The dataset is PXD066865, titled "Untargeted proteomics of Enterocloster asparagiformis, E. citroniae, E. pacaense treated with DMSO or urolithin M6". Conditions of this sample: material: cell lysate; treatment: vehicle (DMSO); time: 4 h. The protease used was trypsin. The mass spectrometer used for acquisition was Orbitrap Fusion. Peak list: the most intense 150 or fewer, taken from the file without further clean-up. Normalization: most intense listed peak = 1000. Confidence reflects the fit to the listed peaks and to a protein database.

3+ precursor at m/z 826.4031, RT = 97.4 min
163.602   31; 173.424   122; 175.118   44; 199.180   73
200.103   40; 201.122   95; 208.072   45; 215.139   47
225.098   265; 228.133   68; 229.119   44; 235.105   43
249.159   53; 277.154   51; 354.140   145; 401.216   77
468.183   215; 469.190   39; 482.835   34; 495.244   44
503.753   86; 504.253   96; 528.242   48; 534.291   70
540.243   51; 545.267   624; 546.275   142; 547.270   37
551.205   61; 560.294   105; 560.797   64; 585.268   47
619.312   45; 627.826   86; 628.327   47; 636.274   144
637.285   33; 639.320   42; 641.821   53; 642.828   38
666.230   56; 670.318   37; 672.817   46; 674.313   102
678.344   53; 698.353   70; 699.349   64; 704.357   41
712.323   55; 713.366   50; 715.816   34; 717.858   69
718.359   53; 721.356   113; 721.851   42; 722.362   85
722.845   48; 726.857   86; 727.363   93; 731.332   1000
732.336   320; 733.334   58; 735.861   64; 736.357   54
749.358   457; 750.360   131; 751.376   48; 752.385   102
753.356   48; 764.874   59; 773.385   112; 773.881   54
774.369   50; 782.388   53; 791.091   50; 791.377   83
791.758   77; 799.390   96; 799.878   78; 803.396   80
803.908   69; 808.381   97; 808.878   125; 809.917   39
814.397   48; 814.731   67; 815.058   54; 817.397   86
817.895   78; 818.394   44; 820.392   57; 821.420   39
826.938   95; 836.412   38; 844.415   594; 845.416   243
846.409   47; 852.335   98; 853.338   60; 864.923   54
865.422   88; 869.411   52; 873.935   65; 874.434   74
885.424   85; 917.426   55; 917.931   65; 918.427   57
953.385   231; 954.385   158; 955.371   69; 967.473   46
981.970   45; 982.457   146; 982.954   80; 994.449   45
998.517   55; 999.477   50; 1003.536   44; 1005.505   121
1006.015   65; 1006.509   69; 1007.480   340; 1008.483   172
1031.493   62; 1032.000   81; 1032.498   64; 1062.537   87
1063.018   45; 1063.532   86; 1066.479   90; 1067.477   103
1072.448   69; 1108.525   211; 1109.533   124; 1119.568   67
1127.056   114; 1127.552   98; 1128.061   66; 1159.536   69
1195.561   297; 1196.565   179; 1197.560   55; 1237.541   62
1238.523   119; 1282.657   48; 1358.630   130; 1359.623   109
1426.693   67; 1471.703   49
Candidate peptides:
- SHENPAIKELYSTYLGEPGSER - 99%
Calculated monoisotopic mass: 2476.1870 Da; Precursor mass error: +0.2 ppm; Intensity explained: 59%
Fragment assignments: 175.118: y_1; 225.098: b_2; 249.159: LY-CO internal; 277.154: LY internal; 354.140: b_3; 468.183: b_4; 469.190: b_4 M+1; 495.244: b_9-NH3^2; 503.753: b_9^2; 504.253: b_9^2 M+1; 528.242: y_5-NH3; 534.291: KELY internal; 545.267: y_5; 546.275: y_5 M+1; 560.294: b_10^2; 560.797: b_10^2 M+1; 636.274: b_6; 641.821: b_11^2; 674.313: y_6; 726.857: b_13-H2O^2; 727.363: b_13-H2O^2 M+1; 731.332: y_7; 732.336: y_7 M+1; 733.334: y_7 M+2; 735.861: b_13^2; 736.357: b_13^2 M+1; 749.358: b_7; 750.360: b_7 M+1; 808.381: b_14-H2O^2; 808.878: b_14-NH3^2; 817.397: b_14^2; 817.895: b_14^2 M+1; 818.394: b_14^2 M+2; 820.392: parent-H2O^3; 844.415: y_8; 845.416: y_8 M+1; 864.923: y_15^2; 865.422: b_15-NH3^2; 873.935: b_15^2; 874.434: b_15^2 M+1; 1005.505: y_18^2; 1006.015: y_18^2 M+1; 1006.509: y_18^2 M+2; 1007.480: y_9; 1008.483: y_9 M+1; 1062.537: y_19^2; 1108.525: y_10; 1109.533: y_10 M+1; 1119.568: b_10; 1127.056: y_20^2; 1127.552: y_20^2 M+1; 1128.061: y_20^2 M+2; 1195.561: y_11; 1196.565: y_11 M+1; 1197.560: y_11 M+2; 1282.657: b_11; 1358.630: y_12; 1359.623: y_12 M+1; 1471.703: y_13